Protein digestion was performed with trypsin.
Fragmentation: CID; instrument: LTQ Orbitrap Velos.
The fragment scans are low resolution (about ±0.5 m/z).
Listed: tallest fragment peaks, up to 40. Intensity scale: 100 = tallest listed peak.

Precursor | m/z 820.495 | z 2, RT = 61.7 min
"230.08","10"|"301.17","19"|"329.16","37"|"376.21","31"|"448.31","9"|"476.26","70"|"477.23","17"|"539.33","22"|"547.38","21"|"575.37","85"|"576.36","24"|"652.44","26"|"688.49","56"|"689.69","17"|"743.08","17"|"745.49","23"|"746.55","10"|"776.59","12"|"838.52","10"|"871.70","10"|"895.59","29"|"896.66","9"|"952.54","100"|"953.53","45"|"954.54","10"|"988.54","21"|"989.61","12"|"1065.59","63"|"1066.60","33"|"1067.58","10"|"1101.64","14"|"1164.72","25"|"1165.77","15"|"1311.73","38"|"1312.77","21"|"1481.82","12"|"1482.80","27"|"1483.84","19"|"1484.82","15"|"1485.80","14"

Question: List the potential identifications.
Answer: (tmt)-VFVIGGGELYK(tmt) (prob. 99%)

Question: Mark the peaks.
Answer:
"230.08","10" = none|"301.17","19" = a1|"329.16","37" = b1|"376.21","31" = y1|"448.31","9" = a2|"476.26","70" = b2|"477.23","17" = b2 isotope|"539.33","22" = y2|"547.38","21" = a3|"575.37","85" = b3|"576.36","24" = b3 isotope|"652.44","26" = y3|"688.49","56" = b4|"689.69","17" = b4 isotope|"743.08","17" = none|"745.49","23" = b5|"746.55","10" = b5 isotope|"776.59","12" = none|"838.52","10" = y5|"871.70","10" = none|"895.59","29" = y6|"896.66","9" = y6 isotope|"952.54","100" = y7|"953.53","45" = y7 isotope|"954.54","10" = none|"988.54","21" = b8|"989.61","12" = b8 isotope|"1065.59","63" = y8|"1066.60","33" = y8 isotope|"1067.58","10" = none|"1101.64","14" = b9|"1164.72","25" = y9|"1165.77","15" = y9 isotope|"1311.73","38" = y10|"1312.77","21" = y10 isotope|"1481.82","12" = none|"1482.80","27" = none|"1483.84","19" = none|"1484.82","15" = none|"1485.80","14" = none

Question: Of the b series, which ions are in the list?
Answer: b1, b2, b3, b4, b5, b8 and b9.

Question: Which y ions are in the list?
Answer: y1, y2, y3, y5, y6, y7, y8, y9 and y10.

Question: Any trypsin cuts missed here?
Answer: The peptide contains none.

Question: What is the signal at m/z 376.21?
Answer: m/z 376.21 = y1; the last residue (K), charge 1+.